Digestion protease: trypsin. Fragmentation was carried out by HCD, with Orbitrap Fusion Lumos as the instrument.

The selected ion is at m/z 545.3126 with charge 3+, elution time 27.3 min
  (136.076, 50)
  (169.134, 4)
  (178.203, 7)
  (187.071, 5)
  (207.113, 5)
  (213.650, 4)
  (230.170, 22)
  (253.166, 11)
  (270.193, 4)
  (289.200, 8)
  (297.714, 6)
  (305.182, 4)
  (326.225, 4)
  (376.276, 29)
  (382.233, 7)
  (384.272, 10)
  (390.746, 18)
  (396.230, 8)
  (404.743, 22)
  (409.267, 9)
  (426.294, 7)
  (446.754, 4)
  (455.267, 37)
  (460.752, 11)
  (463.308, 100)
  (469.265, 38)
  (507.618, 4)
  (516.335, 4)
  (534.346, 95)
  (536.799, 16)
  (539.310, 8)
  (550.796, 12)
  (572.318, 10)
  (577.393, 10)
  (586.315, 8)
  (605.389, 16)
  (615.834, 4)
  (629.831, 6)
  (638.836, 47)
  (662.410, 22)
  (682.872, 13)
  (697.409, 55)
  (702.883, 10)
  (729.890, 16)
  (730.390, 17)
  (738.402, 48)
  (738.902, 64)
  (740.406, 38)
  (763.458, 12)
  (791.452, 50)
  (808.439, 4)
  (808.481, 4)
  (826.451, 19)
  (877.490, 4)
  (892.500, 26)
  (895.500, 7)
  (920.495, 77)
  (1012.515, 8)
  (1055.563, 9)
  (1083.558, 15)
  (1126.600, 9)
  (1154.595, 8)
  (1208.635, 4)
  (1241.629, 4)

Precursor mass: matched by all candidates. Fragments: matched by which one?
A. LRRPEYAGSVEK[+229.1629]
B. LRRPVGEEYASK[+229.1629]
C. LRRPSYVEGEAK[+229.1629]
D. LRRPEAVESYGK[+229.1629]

Choice B, LRRPVGEEYASK[+229.1629].

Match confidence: 99%
Fragment matches: y1+ 376.276, y2+ 463.308, y3+ 534.346, y4+ 697.409, y5+ 826.451, y7+ 1012.515, y9+ 1208.635, y10++ 682.872, y11+++ 507.618, b2+ 270.193, b3+ 426.294, b3++ 213.650, b7+ 808.481, b7++ 404.743, b8++ 469.265, b9++ 550.796, b10++ 586.315, b11++ 629.831, y3-H2O+ 516.335, y5-H2O+ 808.439, b2-NH3+ 253.166, b3-NH3+ 409.267, b5-NH3+ 605.389, b6-NH3+ 662.410, b7-NH3+ 791.452, b7-NH3++ 396.230, b8-NH3+ 920.495, b8-NH3++ 460.752, b9-NH3+ 1083.558, b10-NH3+ 1154.595, b11-NH3+ 1241.629, parent-H2O+++ 539.310, internal-GE 187.071, Imm-Y 136.076, cleaved tag 230.170